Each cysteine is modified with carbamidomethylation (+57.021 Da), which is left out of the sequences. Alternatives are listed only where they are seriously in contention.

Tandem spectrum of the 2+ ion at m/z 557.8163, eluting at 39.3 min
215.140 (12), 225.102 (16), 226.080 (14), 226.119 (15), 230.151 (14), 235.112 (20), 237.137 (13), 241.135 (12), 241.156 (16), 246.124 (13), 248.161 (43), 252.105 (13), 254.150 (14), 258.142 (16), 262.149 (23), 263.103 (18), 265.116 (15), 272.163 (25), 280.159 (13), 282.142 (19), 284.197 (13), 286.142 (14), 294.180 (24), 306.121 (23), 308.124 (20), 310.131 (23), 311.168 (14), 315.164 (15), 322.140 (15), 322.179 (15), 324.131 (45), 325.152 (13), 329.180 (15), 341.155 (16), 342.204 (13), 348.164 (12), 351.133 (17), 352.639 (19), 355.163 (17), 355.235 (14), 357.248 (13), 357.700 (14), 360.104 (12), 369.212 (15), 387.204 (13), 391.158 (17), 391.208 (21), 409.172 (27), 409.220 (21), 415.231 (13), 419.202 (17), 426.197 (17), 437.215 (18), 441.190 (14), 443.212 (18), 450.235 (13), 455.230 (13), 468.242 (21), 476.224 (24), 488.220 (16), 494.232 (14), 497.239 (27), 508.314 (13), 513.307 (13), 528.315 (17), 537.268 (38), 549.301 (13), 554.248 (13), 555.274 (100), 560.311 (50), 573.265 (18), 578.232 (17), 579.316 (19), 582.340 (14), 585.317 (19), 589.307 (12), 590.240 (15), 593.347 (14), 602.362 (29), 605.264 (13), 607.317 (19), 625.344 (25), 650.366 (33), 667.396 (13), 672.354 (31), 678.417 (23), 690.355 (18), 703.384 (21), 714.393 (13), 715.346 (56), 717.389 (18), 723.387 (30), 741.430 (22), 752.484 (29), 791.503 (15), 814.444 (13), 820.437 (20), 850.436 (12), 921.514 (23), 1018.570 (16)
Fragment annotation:
y(2)	294.180
y(4)	508.314
y(6)	678.417
y(7)	791.503
b(3)	324.131
b(4)	437.215
b(5)	494.232
b(6)	607.317
b(3)-H2O	306.121
b(4)-H2O	419.202
b(5)-H2O	476.224
b(6)-H2O	589.307
b(7)-H2O	690.355
a(4)	409.220
parent-NH3^2	549.301
Potential peptides:
1. EGHLGITLFK (highly likely, 90%)
Elemental formula: C52H83N13O14 | Theoretical neutral mass: 1113.6182 Da | Error: -0.2 ppm | Bonds covered: 5 of 9 | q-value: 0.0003 | Precursor neutral mass: 1113.618 Da

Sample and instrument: Organism(s): Arabidopsis thaliana. Sample details: extract: IgG bead affinity purification, in-gel tryptic digest. Cleaved with trypsin. The data come from maXis.